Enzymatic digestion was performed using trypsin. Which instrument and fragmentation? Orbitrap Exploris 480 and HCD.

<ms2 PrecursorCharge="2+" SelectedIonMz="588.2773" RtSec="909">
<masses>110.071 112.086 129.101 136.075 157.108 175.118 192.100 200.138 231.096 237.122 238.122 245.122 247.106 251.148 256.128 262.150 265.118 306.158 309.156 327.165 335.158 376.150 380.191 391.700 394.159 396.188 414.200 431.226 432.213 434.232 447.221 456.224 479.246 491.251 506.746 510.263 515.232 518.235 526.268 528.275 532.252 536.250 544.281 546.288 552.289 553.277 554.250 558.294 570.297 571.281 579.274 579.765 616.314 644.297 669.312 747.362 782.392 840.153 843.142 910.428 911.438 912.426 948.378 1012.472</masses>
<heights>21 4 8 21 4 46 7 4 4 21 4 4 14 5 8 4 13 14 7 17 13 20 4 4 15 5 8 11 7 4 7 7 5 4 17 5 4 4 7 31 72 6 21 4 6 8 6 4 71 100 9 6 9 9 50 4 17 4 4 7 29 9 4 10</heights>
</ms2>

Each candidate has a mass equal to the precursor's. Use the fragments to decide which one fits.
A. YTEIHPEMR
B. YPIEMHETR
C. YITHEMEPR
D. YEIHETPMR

Select A (YTEIHPEMR).

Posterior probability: 99%
Matched peaks: 110.071: H immonium | 112.086: R-NH3 immonium | 136.075: Y immonium | 157.108: y1-H2O | 175.118: y1 | 231.096: int(TE) | 237.122: a2 | 247.106: b2-H2O | 251.148: int(IH) | 265.118: b2 | 306.158: y2 | 335.158: y5++ | 376.150: b3-H2O | 380.191: int(EIH) | 391.700: y6++ | 394.159: b3 | 447.221: y7-H2O++ | 456.224: y7++ | 506.746: y8++ | 515.232: y4-NH3 | 532.252: y4 | 579.274: parent-H2O++ | 579.765: parent-NH3++ | 644.297: b5 | 669.312: y5 | 782.392: y6 | 911.438: y7 | 1012.472: y8